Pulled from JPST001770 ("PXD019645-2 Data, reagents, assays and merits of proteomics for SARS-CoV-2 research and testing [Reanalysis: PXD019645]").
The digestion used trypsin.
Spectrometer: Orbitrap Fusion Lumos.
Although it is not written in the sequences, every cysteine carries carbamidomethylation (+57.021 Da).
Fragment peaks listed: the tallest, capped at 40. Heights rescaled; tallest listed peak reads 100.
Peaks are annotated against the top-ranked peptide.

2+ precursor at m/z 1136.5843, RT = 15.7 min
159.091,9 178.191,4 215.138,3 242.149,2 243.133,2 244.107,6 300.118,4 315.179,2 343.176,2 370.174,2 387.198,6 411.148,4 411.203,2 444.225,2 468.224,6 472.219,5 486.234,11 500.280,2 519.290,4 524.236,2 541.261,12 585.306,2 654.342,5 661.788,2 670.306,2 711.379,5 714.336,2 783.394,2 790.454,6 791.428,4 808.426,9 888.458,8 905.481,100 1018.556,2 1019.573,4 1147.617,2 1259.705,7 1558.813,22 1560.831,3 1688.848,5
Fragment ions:
ion	m/z
y3 +PRD	387.198
y4 +I	500.280
y6 +PN	711.379
y7 +P	808.426
y8 +P	905.481
y9 +I	1018.556
y11 +LQ	1259.705
y14 +PSD	1558.813
b2 +EI	243.133
b4 +WG	486.234
b5 +V	585.306
b6 +E	714.336
y3-NH3	370.174
y8-NH3	888.458
b3-H2O	411.203
b4-H2O	468.224
a2	215.138
LQ internal	242.149
WG internal	244.107
PSD internal	300.118
WGV internal	343.176
WGVE internal	472.219
PPPNI internal	519.290
PSDLQ internal	541.261
PSDLQI internal	654.342
imm W	159.091
Best hit: EIWGVEPSDLQIPPPNIPRD
Confidence: 0.99
Elemental formula: C103H158N26O32; Theoretical neutral mass: 2271.1535 Da; Cleavages seen: 11 of 19; Residues whose order the peaks leave open: E1-I2, W3-G4, P7-D9, L10-Q11, P15-N16, P18-D20